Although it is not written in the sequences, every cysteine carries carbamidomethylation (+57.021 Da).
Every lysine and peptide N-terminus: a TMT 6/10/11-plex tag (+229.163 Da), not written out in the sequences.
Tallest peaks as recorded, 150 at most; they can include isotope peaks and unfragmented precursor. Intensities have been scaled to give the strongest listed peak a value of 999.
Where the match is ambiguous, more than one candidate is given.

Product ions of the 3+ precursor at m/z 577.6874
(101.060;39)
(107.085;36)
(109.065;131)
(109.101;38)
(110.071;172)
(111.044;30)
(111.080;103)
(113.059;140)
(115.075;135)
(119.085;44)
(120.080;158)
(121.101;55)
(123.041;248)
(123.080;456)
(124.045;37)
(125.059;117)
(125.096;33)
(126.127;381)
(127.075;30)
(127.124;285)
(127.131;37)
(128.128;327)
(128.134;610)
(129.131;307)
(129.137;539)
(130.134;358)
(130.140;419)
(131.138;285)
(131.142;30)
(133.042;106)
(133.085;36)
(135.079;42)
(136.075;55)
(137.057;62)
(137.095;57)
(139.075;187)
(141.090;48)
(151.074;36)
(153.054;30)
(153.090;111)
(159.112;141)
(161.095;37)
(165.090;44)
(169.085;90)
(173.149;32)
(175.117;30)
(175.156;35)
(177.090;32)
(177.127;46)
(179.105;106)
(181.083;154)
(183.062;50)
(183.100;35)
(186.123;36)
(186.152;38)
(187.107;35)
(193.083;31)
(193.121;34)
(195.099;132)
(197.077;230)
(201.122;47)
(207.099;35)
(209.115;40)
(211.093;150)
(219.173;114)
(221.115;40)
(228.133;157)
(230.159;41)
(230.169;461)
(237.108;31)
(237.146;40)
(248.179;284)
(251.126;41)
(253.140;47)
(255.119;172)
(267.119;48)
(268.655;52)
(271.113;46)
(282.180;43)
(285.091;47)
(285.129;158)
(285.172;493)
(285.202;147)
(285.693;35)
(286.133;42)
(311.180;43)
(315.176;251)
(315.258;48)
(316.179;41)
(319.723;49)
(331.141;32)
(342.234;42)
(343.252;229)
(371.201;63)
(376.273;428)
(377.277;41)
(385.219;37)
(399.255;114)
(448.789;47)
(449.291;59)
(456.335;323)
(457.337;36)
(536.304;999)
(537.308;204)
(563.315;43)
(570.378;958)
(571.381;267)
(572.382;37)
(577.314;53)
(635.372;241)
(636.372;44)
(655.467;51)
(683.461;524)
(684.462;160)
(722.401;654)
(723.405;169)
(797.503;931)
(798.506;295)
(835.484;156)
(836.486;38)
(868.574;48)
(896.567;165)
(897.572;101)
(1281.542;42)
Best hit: LININVLSVCK
Estimated probability: 99%
Next best: none found
Mods: only the fixed ones
Monoisotopic mass: 1730.0530 Da
Precursor mass error: -7.3 ppm
Intensity explained: 64%
Taxon: Mus musculus
Assignments:
536.304	y2
570.378	b3
797.503	b5
722.401	y4
128.134	reporter ion
129.137	reporter ion
683.461	b4
230.169	intact tag
376.273	y1
130.140	reporter ion
126.127	reporter ion
130.134	reporter ion
128.128	reporter ion
456.335	b2
129.131	reporter ion
798.506	b5 M+1
131.138	reporter ion
127.124	reporter ion
571.381	b3 M+1
635.372	y3
343.252	b1
537.308	y2 M+1
723.405	y4 M+1
896.567	b6
684.462	b4 M+1
228.133	int(IN)
835.484	y5
159.112	int(SV-CO)
399.255	int(VLSV)
133.042	imm. C(cam)
897.572	b6 M+1
268.655	y2²⁺
655.467	a4
315.258	a1
868.574	a6
201.122	int(LS)
636.372	y3 M+1
377.277	y1 M+1
836.486	y5 M+1
572.382	b3 M+2
127.131	reporter ion
457.337	b2 M+1
187.107	int(SV)
131.142	reporter ion

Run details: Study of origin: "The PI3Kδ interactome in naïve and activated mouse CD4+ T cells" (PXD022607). The material is from Mus musculus. enzyme=trypsin. Spectra from Q Exactive Plus, fragmentation method HCD.